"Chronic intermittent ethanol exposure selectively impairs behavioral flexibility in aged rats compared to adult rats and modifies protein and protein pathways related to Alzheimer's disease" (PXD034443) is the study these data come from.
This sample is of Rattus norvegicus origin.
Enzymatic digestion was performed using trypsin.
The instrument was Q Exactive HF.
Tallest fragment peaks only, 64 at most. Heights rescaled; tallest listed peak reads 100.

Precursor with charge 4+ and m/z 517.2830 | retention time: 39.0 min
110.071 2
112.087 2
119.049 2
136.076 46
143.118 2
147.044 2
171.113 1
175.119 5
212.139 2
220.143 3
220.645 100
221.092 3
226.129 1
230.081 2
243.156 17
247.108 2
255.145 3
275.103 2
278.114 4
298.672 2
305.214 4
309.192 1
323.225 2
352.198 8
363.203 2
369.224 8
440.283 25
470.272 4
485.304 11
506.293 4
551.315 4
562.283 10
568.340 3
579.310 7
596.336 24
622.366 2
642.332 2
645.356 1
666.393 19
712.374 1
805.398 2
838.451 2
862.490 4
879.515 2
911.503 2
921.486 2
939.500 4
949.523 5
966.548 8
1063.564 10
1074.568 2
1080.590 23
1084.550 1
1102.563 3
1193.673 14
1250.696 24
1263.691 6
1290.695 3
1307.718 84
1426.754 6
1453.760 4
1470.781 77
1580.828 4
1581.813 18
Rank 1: (+304.21)-YQYGGLNSGRPVTPPR
Match confidence: 99%
Modified residues: a TMTpro tag on the N-terminus | Chemical formula: C86[13C]7H145N25[15N]2O26 | Cleavages seen: 11 of 15 | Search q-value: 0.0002 | Residues the ladder does not order: Y1-Q2, G9-R10, P11-V12
Fragment matches:
* 175.119 = y1
* 369.224 = y3
* 470.272 = y4
* 666.393 = y6
* 879.515 = y8
* 966.548 = y9
* 1080.590 = y10
* 1193.673 = y11
* 1250.696 = y12
* 1307.718 = y13
* 1470.781 = y14
* 596.336 = b2
* 255.145 = y2-NH3
* 352.198 = y3-NH3
* 862.490 = y8-NH3
* 949.523 = y9-NH3
* 1063.564 = y10-NH3
* 1290.695 = y13-NH3
* 645.356 = y13-H2O^2
* 1453.760 = y14-NH3
* 1580.828 = y15-H2O
* 1581.813 = y15-NH3
* 579.310 = b2-NH3
* 440.283 = a1
* 568.340 = a2
* 143.118 = GL-CO internal
* 171.113 = GL internal
* 221.092 = YG internal
* 278.114 = YGG internal
* 112.087 = immonium R-NH3
* 136.076 = immonium Y
* 305.214 = whole tag